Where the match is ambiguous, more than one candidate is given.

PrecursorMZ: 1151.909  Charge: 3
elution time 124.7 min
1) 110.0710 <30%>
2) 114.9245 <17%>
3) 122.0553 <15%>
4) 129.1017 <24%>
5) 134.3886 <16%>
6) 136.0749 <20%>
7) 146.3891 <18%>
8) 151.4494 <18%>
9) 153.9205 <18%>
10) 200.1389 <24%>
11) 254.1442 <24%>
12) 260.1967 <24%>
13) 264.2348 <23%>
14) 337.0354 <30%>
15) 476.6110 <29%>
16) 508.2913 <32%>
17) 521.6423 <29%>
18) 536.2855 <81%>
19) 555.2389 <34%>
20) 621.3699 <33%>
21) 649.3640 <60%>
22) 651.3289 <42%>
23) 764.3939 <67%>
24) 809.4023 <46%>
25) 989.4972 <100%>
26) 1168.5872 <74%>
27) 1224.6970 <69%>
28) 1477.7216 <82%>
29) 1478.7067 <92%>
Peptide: LGIDHIDLYQLHGGTIDDPLDETISAFDELK (high, 90%)
Modifications: none; Molecular formula: C154H237N37O53; Monoisotopic mass: 3452.6987 Da; Share of listed intensity explained: 50%; Backbone bonds with an ion: 8 of 30; Stretches of unproven order: L1-H5, L8-Q10, L11-D18, P19-I24, S25-A26, F27-E29, L30-K31
Assignments: 1477.7216 y13, 536.2855 b5, 1168.5872 b10, 764.3939 b7, 649.3640 b6, 809.4023 y7, 651.3289 y5, 621.3699 a6, 110.0710 immonium H, 260.1967 y2, 129.1017 y1-H2O, 136.0749 immonium Y

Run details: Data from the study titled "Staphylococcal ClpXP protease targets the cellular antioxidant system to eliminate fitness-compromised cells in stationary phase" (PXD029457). The biological material was derived from Staphylococcus aureus. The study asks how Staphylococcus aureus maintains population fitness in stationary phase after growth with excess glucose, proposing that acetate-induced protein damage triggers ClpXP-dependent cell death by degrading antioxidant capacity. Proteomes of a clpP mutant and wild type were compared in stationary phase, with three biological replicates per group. Digestion protease: trypsin. Mass spectrometer: Orbitrap Fusion Lumos.